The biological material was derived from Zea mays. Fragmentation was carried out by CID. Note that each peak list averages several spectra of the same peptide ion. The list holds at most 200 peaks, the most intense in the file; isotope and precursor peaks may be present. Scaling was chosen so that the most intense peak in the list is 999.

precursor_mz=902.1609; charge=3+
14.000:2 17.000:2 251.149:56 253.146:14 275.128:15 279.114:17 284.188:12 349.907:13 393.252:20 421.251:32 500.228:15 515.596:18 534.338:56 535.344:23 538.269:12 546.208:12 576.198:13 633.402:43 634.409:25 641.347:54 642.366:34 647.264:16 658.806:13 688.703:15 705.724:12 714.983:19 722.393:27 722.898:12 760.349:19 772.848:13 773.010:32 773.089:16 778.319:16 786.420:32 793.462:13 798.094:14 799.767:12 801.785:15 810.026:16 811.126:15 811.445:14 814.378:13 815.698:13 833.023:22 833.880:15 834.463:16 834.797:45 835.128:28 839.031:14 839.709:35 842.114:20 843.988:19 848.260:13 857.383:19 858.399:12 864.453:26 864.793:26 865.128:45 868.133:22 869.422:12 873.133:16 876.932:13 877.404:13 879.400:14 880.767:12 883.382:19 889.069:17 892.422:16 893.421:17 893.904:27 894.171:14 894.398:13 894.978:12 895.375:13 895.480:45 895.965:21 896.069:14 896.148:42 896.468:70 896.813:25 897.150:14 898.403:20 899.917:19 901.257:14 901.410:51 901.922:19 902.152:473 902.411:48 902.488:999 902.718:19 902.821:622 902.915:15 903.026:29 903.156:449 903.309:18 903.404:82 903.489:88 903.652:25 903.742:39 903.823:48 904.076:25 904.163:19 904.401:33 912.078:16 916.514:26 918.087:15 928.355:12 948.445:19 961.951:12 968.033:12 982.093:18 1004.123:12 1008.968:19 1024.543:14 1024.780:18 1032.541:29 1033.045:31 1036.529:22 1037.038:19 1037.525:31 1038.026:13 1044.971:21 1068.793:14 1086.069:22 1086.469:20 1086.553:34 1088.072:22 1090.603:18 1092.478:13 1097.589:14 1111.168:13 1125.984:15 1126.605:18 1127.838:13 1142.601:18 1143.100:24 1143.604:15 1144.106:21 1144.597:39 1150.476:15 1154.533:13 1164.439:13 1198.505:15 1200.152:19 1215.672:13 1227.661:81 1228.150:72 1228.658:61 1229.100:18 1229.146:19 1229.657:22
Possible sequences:
1) IHGLIVPADGPHHVQILHEPIGVAGQ | 90%
Intensity explained: 64%; Residues whose order the peaks leave open: P7-D9, G10-V14, I16-H18, P20-V23, A24-Q26
Peak annotations:
* 275.128 = y(3) +AGQ
* 641.347 = y(7)
* 894.978 = y(17)^2
* 1036.529 = y(20)^2 +PAD
* 1086.069 = y(21)^2 +V
* 1142.601 = y(22)^2 +I
* 799.767 = y(23)^3 +L
* 1227.661 = y(24)^2 +G
* 864.453 = y(25)^3 +H
* 251.149 = b(2) +IH
* 421.251 = b(4) +GL
* 534.338 = b(5) +I
* 633.402 = b(6) +V
* 916.514 = b(9) +PAD
* 722.393 = b(14)^2
* 786.420 = b(15)^2 +Q
* 968.033 = b(18)^2 +ILH
* 1032.541 = b(19)^2 +E
* 1215.672 = b(23)^2
* 834.463 = b(16)-NH3^2
* 393.252 = a(4)
* 896.148 = precursor-H2O^3
* 896.468 = precursor-NH3^3
* 902.152 = precursor^3
* 535.344 = b(5)+i
* 634.409 = b(6)+i
* 722.898 = b(14)^2+i
* 864.793 = y(25)^3+i
* 865.128 = y(25)^3+2i
* 896.813 = precursor-NH3^3+i
* 897.150 = precursor-NH3^3+2i
* 902.488 = precursor^3+i
* 902.821 = precursor^3+2i
* 903.156 = precursor^3+3i
* 1033.045 = b(19)^2+i
* 1037.038 = y(20)^2+i
* 1037.525 = y(20)^2+2i
* 1038.026 = y(20)^2+3i
* 1086.553 = y(21)^2+i
* 1143.100 = y(22)^2+i
* 1143.604 = y(22)^2+2i
* 1144.106 = y(22)^2+3i
* 1228.150 = y(24)^2+i
* 1228.658 = y(24)^2+2i
* 1229.146 = y(24)^2+3i